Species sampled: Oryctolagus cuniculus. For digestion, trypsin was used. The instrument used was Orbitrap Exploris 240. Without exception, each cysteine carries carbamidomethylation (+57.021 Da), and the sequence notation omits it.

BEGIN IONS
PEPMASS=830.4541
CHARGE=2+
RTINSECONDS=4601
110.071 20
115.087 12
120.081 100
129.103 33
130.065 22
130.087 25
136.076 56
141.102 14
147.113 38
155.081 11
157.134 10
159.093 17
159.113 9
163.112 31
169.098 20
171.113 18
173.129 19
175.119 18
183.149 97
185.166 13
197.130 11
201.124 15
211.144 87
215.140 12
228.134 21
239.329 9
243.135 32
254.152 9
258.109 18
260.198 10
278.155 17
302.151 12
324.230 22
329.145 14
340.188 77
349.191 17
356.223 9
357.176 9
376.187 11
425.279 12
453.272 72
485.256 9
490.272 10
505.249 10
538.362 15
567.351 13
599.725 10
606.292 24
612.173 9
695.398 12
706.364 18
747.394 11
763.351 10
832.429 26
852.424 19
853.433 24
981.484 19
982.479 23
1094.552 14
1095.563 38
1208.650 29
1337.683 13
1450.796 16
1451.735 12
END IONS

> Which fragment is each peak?
- y1, 147.113
- y2, 278.155
- y3, 349.191
- y5, 606.292
- y7, 852.424
- y8, 981.484
- y9, 1094.552
- b2, 211.144
- b3, 324.230
- b4, 453.272
- y1-H2O, 129.103
- y1-NH3, 130.087
- a2, 183.149
- a4, 425.279
- int(QEA), 329.145
- int(PLE), 340.188
- int(VQE), 357.176
- int(EFV), 376.187
- int(PLEILE), 695.398
- F immonium, 120.081
- y8 isotope, 982.479

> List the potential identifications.
LPLEILEFVQEAMK
ID confidence: very strong

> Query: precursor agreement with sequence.
Using the theoretical m/z of 830.4549, one obtains an error of -1.0 ppm.